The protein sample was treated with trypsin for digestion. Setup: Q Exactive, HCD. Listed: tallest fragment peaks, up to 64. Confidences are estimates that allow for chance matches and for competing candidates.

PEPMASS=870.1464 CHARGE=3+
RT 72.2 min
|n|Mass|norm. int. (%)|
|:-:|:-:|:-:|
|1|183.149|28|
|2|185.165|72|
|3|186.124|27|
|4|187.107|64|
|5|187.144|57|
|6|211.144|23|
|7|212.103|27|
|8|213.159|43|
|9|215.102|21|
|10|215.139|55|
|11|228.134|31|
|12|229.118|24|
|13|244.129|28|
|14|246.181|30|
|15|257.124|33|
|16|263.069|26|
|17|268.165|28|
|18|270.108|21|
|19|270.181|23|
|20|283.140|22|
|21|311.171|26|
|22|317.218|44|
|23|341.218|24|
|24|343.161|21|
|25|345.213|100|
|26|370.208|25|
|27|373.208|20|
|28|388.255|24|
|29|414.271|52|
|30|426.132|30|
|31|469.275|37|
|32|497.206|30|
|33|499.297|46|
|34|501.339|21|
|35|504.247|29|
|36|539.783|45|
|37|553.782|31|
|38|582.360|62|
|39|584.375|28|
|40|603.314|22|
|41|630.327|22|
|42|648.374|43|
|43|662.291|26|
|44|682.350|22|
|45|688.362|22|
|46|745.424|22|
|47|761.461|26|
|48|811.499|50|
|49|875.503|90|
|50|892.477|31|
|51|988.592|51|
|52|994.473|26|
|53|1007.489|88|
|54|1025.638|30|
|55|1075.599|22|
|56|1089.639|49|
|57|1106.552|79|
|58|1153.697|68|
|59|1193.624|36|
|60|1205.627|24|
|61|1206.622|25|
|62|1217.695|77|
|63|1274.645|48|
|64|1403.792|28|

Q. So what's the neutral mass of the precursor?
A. 2607.417 Da, where the mass equals 3 times (m/z − 1.00728).

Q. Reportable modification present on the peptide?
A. Affirmative: oxidation on M8 and oxidation on M20.

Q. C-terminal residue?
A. Lysine, written K.

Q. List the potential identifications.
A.
1. LVGAQIYM(+15.99)DVVSVGATINIM(+15.99)LAAVK (firm, 99%)

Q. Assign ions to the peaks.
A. 246.18 = y2, 317.22 = y3, 388.26 = y4, 501.34 = y5, 648.37 = y6, 761.46 = y7, 875.50 = y8, 988.59 = y9, 1089.64 = y10, 1217.70 = y12, 1403.79 = y14, 213.16 = b2, 270.18 = b3, 341.22 = b4, 469.28 = b5, 582.36 = b6, 745.42 = b7, 1007.49 = b9, 1106.55 = b10, 1205.63 = b11, 584.38 = y6-CH4SO, 811.50 = y8-CH4SO, 1025.64 = y10-CH4SO, 1153.70 = y12-CH4SO, 1274.65 = b12-H2O, 185.17 = a2, 187.11 = int. VS, 187.14 = int. TI-CO, 215.10 = int. DV, 215.14 = int. TI, 228.13 = int. IN, 244.13 = int. SVG, 257.12 = int. GAQ, 263.07 = int. M(+15.99)D, 370.21 = int. GAQI, 426.13 = int. YM(+15.99)D, 1206.62 = b11 13C

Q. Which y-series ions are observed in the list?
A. y2, y3, y4, y5, y6, y7, y8, y9, y10, y12 and y14.

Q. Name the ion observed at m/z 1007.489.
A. Peak m/z 1007.489 -> b9: the first 9 residues (LVGAQIYMD), charge 1+.